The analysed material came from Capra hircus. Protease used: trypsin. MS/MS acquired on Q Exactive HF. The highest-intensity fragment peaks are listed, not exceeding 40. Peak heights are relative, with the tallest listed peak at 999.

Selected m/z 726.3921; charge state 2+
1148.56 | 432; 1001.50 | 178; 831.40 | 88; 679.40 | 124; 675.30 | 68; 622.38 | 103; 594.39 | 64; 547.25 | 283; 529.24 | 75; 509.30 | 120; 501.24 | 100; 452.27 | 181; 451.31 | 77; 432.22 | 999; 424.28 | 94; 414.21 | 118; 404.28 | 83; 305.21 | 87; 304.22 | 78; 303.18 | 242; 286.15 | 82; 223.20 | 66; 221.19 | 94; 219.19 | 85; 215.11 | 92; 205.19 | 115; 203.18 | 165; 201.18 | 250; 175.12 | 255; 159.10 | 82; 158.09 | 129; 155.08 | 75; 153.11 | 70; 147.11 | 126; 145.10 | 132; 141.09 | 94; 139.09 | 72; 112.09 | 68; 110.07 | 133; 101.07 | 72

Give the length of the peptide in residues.
Residue count: 11.

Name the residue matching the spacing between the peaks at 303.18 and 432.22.
They sit 129.04 apart, and that matches glutamate (E) (residue mass 129.04).

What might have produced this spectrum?
1. [+304.2054]-FGLGVQNEAGR (99%)

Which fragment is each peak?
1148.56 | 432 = unassigned; 1001.50 | 178 = unassigned; 831.40 | 88 = unassigned; 679.40 | 124 = b4; 675.30 | 68 = unassigned; 622.38 | 103 = b3; 594.39 | 64 = a3; 547.25 | 283 = unassigned; 529.24 | 75 = y5-NH3; 509.30 | 120 = b2; 501.24 | 100 = unassigned; 452.27 | 181 = b1; 451.31 | 77 = unassigned; 432.22 | 999 = y4; 424.28 | 94 = a1; 414.21 | 118 = y4-H2O; 404.28 | 83 = unassigned; 305.21 | 87 = tag ion; 304.22 | 78 = unassigned; 303.18 | 242 = y3; 286.15 | 82 = y3-NH3; 223.20 | 66 = unassigned; 221.19 | 94 = unassigned; 219.19 | 85 = unassigned; 215.11 | 92 = y2-NH3; 205.19 | 115 = unassigned; 203.18 | 165 = unassigned; 201.18 | 250 = unassigned; 175.12 | 255 = y1; 159.10 | 82 = unassigned; 158.09 | 129 = y1-NH3; 155.08 | 75 = unassigned; 153.11 | 70 = unassigned; 147.11 | 126 = unassigned; 145.10 | 132 = unassigned; 141.09 | 94 = unassigned; 139.09 | 72 = unassigned; 112.09 | 68 = immonium R-NH3; 110.07 | 133 = unassigned; 101.07 | 72 = immonium Q